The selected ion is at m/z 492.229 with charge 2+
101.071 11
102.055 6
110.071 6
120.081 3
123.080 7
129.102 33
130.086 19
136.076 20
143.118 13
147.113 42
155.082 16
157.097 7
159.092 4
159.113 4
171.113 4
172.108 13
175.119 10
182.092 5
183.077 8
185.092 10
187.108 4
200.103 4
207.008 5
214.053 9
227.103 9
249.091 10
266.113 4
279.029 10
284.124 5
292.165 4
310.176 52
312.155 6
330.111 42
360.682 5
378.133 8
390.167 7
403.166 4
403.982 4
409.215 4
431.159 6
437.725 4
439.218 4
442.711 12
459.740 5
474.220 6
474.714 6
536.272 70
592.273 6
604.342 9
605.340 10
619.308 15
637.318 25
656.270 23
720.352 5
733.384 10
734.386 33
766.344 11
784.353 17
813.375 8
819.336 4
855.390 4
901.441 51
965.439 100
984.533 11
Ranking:
1) QAM(ox)TPEYK (99%)
Modifications: oxidation on M3
Monoisotopic mass: 982.4430 Da
Share of listed intensity explained: 53%
Backbone bonds with an ion: 7 of 7
Protein: Serine hydroxymethyltransferase (LOC104246713, A0A1U7YG19)
Residues: 347-354
Interpreted peaks:
101.071  a1
102.055  E immonium
129.102  y1-H2O
130.086  y1-NH3
136.076  Y immonium
147.113  y1
172.108  a2
182.092  b2-H2O
183.077  b2-NH3
200.103  b2
227.103  internal PE
249.091  internal M(ox)T
292.165  y2-H2O
310.176  y2
330.111  b3-NH3
390.167  internal PEY
431.159  b4-NH3
439.218  y3
536.272  y4
619.308  y5-H2O
637.318  y5
656.270  b6-H2O
720.352  y6-CH4SO
766.344  y6-H2O
784.353  y6
819.336  b7-H2O
855.390  y7

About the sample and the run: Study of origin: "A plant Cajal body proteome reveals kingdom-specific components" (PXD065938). Species sampled: Nicotiana benthamiana. Sample details: material: leaf nuclear fractions and isolated Cajal bodies; extract: fluorescence-activated sorted nuclei and particles, crosslink reversed; method: label-free, Orbitrap Exploris 480, top20 HCD; pooled peak list. Protease used: trypsin. Fragment m/z values are singly charged equivalents where a charge could be assigned, and as recorded otherwise.